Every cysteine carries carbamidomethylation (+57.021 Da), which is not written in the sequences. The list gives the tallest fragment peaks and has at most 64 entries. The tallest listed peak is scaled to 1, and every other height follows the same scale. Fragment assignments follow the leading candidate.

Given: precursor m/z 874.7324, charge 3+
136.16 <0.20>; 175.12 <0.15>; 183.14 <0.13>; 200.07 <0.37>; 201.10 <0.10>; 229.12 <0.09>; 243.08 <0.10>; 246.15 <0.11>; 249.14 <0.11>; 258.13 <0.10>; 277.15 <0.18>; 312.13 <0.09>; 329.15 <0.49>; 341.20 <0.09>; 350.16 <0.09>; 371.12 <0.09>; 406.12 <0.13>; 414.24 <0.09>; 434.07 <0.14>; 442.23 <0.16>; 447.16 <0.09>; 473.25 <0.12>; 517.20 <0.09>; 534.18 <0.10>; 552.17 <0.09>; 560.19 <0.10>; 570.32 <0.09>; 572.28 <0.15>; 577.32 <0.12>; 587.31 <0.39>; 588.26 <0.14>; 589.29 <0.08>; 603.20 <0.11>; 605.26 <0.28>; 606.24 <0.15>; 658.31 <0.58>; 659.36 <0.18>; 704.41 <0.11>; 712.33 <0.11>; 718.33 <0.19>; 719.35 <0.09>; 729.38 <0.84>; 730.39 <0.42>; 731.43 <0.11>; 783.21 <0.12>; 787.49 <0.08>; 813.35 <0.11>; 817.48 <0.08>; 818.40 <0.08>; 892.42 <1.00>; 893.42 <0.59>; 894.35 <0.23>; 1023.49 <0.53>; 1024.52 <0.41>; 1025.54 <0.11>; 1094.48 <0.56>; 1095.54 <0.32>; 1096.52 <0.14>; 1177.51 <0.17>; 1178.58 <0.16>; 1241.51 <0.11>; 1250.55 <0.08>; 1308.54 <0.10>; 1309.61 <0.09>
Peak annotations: 136.16 is immonium Y | 175.12 is y1 | 183.14 is b2-NH3 | 200.07 is b2 | 229.12 is y2-NH3 | 246.15 is y2 | 312.13 is b3-NH3 | 329.15 is b3 | 341.20 is y3-H2O | 414.24 is a4 | 442.23 is b4 | 473.25 is y4 | 570.32 is y5-NH3 | 577.32 is a5 | 587.31 is y5 | 605.26 is b5 | 658.31 is y6 | 659.36 is y6 isotope | 712.33 is y7-NH3 | 718.33 is b6 | 719.35 is b6 isotope | 729.38 is y7 | 730.39 is y7 isotope | 817.48 is b7 | 892.42 is y8 | 893.42 is y8 isotope | 1023.49 is y9 | 1024.52 is y9 isotope | 1094.48 is y10 | 1095.54 is y10 isotope | 1241.51 is y11 | 1250.55 is b11
Top candidate: AQEIYIVCSGEMM(+15.99)AMYAANNIAR (confidence 65%); else AQEIYIVCSGEM(+15.99)MAMYAANNIAR (confidence 30%)
The fragments leave the site open.
From protein: Nitrogenase iron protein (nifH, O34106)
Protein's organism: Trichodesmium erythraeum
Precursor neutral mass: 2621.175 Da

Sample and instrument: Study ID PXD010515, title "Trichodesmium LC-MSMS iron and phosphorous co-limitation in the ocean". Species: Trichodesmium erythraeum IMS101. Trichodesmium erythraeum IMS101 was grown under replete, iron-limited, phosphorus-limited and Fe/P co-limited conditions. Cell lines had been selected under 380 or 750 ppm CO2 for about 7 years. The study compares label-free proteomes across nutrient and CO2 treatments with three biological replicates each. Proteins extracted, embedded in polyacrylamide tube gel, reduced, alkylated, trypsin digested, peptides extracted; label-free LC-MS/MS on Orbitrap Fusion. Recorded for this sample: strain: IMS101. Proteolysis: trypsin. Instrument of acquisition: Orbitrap Fusion. The fragment scans are low resolution (about ±0.5 m/z).